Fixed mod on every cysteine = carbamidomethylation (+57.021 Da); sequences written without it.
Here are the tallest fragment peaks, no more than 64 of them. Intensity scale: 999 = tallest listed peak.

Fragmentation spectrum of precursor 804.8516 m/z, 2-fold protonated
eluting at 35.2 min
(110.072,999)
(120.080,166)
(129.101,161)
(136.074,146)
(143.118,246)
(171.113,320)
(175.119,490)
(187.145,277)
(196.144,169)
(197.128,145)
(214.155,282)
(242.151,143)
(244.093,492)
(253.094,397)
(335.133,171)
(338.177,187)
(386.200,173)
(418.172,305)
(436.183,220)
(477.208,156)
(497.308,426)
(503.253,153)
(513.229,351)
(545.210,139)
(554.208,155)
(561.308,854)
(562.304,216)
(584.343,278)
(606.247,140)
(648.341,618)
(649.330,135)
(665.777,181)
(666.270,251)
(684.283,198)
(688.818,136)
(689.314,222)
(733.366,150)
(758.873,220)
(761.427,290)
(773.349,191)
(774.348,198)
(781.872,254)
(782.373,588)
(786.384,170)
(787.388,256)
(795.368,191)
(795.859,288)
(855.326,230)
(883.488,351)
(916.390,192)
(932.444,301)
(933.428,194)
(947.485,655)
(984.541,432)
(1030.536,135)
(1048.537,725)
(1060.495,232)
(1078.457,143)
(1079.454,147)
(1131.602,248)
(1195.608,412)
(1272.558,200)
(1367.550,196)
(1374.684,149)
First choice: QLHDEYFYHDEL (90%)
Modified residues: none; Molecular formula: C74H97N17O24; Theoretical neutral mass: 1607.6892 Da; Precursor error: -0.4 ppm; Matched intensity: 23%; Bond coverage: 3 of 11; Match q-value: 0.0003; Neutral mass: 1607.689 Da; Order not fixed by the main ion series: Q1-L2, H3-F7, H9-L12
Fragment matches:
110.072,Imm-H
513.229,y4
795.859,precursor-H2O(2+)
214.155,a2
666.270,b10-NH3(2+)
684.283,y10(2+)
1367.550,y10
933.428,b7
916.390,b7-NH3
665.777,b10-H2O(2+)
120.080,Imm-F
477.208,b4-NH3
1079.454,b8-NH3
136.074,Imm-Y
1078.457,b8-H2O
242.151,b2
606.247,b5-NH3

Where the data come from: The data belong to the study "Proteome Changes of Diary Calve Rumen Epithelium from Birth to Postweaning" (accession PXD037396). Biological source: Bos taurus. Sample conditions: strain: Holstein; material: rumen epithelium. The protein sample was treated with trypsin for digestion. Instrument = Q Exactive HF; fragmentation = HCD.